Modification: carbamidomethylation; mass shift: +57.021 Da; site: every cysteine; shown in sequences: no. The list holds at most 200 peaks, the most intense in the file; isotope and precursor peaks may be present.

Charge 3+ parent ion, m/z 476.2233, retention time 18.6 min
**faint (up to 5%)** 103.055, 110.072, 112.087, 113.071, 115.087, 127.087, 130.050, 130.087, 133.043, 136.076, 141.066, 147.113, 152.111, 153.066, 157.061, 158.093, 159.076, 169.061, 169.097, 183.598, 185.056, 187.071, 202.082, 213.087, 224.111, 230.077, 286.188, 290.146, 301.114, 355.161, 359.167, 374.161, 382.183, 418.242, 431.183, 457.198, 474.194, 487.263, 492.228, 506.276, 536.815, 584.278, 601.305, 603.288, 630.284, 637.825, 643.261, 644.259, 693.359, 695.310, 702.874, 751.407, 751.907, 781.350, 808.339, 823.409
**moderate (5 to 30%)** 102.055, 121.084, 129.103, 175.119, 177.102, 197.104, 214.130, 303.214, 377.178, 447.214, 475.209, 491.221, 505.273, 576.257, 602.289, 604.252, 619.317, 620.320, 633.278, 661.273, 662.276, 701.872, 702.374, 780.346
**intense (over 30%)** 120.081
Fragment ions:
- y1 +K, 147.113
- y2 +R, 303.214
- y2²⁺, 152.111
- y3 +D, 418.242
- y4 +S, 505.273
- y5 +N, 619.317
- y7 +GF, 823.409
- b2 +GR, 214.130
- b3 +C, 374.161
- b5 +TE, 604.252
- b6 +G, 661.273
- b7 +F, 808.339
- y1-H2O, 129.103
- y1-NH3, 130.087
- y2-NH3, 286.188
- y4-H2O, 487.263
- y5-H2O, 601.305
- y5-NH3, 602.289
- b2-NH3, 197.104
- b4-H2O, 457.198
- b6-H2O, 643.261
- a5, 576.257
- a6, 633.278
- a7, 780.346
- int. EG-CO, 159.076
- int. EG-H2O, 169.061
- int. EG, 187.071
- int. NS, 202.082
- int. SDR, 359.167
- imm. E, 102.055
- imm. R-NH3, 112.087
- imm. F, 120.081
- imm. C(cam), 133.043
- imm. F M+1, 121.084
- y4 M+1, 506.276
- y5-NH3 M+1, 603.288
- y5 M+1, 620.320
- b6-H2O M+1, 644.259
- b6 M+1, 662.276
- a7 M+1, 781.350
Peptide candidates:
#1 GRCTEGFNSDRK, probability 0.99
Mods: only the fixed ones | Theoretical neutral mass: 1425.6419 Da | Intensity explained: 70% | Bond coverage: 9 of 11 | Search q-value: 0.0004 | Protein match: Vitronectin (VTN, F6V881) | Protein's organism: Equus caballus | Stretches of unproven order: G1-R2, T4-E5

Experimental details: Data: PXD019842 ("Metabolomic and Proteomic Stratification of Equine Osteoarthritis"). The biological material was derived from Equus caballus. Digestion of the proteins employed trypsin. The experiment used Q Exactive as its mass spectrometer.